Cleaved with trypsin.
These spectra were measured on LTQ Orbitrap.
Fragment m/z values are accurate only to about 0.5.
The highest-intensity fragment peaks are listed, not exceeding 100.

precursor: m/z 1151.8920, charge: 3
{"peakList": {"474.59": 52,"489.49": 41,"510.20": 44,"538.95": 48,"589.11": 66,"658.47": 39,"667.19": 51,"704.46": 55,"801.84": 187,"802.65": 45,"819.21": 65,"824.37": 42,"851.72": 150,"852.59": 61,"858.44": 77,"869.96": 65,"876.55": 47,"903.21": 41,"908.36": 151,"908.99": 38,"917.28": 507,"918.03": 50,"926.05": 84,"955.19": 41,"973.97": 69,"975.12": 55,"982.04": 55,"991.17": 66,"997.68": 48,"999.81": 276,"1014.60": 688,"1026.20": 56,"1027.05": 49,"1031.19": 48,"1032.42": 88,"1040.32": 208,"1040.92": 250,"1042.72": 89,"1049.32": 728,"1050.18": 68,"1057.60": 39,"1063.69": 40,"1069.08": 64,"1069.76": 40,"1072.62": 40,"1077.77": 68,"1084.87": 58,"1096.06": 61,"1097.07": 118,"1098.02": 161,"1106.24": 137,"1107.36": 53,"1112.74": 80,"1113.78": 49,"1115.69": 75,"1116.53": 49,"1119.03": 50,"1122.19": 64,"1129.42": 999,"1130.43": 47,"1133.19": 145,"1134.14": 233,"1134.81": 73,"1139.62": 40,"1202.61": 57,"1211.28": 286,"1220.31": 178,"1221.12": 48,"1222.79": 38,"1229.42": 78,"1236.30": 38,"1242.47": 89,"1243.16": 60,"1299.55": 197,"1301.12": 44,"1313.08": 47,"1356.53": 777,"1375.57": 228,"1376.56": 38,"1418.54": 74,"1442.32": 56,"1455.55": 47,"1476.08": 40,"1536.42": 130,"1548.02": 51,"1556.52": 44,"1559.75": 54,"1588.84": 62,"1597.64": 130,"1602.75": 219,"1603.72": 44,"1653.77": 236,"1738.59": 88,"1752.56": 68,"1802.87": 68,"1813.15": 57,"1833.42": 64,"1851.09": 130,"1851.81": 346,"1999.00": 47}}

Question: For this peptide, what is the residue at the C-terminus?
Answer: Lysine [K].

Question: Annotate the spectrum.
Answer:
917.28	y8
1014.60	y9 +P
1129.42	y10 +D
1242.47	y11 +L
1299.55	y12 +G
1356.53	y13 +G
1455.55	y14 +V
1602.75	y15 +F
801.84	y15++
858.44	y16++ +I
908.99	y17++ +T
1122.19	y21++
1301.12	y24++ +END
510.20	b5
1211.28	b12
819.21	b16++
1738.59	b17 +T
869.96	b17++
1851.81	b18 +I
926.05	b18++
999.81	b19++ +F
1049.32	b20++ +V
1106.24	b22++ +GG
1220.31	b24++ +LD
1375.57	b27++ +PNV
1597.64	b31++
1040.32	b20-H2O++
1536.42	b15 or y29++
1130.43	y10 13C
1603.72	y15 13C

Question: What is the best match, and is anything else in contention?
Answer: VPNAQGAQSENDPNNTTIFVGGLDPNVTEDVLK
Reliability: very high, 99%

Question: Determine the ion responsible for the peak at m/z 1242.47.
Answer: m/z 1242.47 is due to y11, that is, the last 11 residues (LDPNVTEDVLK), charge 1+.

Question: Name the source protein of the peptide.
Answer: RNA-binding protein L (RBP-L, Q0J9Y2), residues 269 to 301; the same sequence is also encoded elsewhere (other genes: 1).

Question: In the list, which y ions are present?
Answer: y8, y9, y10, y11, y12, y13, y14, y15, y16, y17, y21 and y24.

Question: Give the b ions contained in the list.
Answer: b5, b12, b16, b17, b18, b19, b20, b22, b24, b27 and b31.